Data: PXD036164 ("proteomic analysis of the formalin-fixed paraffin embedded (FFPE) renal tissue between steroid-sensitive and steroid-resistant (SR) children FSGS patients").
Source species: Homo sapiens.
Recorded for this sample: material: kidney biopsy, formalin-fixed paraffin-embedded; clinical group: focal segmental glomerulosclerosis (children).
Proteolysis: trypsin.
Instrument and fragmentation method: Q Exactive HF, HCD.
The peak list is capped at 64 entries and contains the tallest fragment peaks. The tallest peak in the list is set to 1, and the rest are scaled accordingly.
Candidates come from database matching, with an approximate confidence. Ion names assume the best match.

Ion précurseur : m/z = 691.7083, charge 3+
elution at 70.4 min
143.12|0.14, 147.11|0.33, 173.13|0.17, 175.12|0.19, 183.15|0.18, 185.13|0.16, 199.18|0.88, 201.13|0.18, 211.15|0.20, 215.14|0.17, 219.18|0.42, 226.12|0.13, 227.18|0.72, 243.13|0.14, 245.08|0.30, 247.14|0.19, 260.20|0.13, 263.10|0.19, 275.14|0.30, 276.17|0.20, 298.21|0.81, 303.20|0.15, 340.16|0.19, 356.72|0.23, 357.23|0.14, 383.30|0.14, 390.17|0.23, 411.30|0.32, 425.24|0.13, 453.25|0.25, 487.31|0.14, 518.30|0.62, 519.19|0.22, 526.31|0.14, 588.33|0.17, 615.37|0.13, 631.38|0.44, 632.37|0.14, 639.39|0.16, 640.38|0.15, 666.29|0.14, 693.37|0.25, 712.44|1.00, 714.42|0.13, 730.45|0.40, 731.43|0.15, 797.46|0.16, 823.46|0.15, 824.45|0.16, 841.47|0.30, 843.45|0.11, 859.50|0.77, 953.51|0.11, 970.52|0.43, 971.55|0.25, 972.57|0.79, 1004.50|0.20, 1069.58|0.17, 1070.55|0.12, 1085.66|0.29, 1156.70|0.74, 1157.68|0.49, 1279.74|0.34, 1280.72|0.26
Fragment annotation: 147.11 [y1], 260.20 [y2], 615.37 [y5], 712.44 [y6], 356.72 [y6^2+], 841.47 [y7], 970.52 [y8], 1069.58 [y9], 1279.74 [y11], 640.38 [y11^2+], 275.14 [b2], 390.17 [b3], 666.29 [b5], 1004.50 [b8], 823.46 [y7-18], 824.45 [y7-17], 953.51 [y8-17], 247.14 [a2], 340.16 [PQN internal], 453.25 [PQNL internal]
ID: [Formyl]-VFDEFKPLVEEPQNLIK
Conf.: 0.75
Also possible: something else, 0.25